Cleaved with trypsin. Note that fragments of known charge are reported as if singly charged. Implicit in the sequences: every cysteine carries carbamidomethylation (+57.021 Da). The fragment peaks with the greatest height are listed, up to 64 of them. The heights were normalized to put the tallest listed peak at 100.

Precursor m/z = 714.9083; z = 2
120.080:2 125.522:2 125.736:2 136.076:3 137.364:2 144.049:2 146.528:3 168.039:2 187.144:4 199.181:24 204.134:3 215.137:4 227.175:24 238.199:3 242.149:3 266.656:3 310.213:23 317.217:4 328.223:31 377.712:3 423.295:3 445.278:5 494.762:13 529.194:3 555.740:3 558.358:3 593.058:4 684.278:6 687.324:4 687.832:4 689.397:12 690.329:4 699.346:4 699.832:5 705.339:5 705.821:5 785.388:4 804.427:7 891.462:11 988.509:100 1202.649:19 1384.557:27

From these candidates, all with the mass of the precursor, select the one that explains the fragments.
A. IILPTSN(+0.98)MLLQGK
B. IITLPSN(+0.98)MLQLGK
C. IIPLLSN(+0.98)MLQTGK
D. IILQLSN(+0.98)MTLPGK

The answer is B, IITLPSN(+0.98)MLQLGK. Matches (b and y ions) = 8 for A, 12 for B, 3 for C and 3 for D.

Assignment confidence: 99%
Peak assignments:
* 204.134 = y2
* 317.217 = y3
* 445.278 = y4
* 558.358 = y5
* 689.397 = y6
* 804.427 = y7
* 891.462 = y8
* 988.509 = y9
* 494.762 = y9^2
* 1202.649 = y11
* 227.175 = b2
* 328.223 = b3
* 310.213 = b3-18
* 423.295 = b4-18
* 199.181 = a2
* 187.144 = int. IT-28
* 215.137 = int. IT
* 242.149 = int. LQ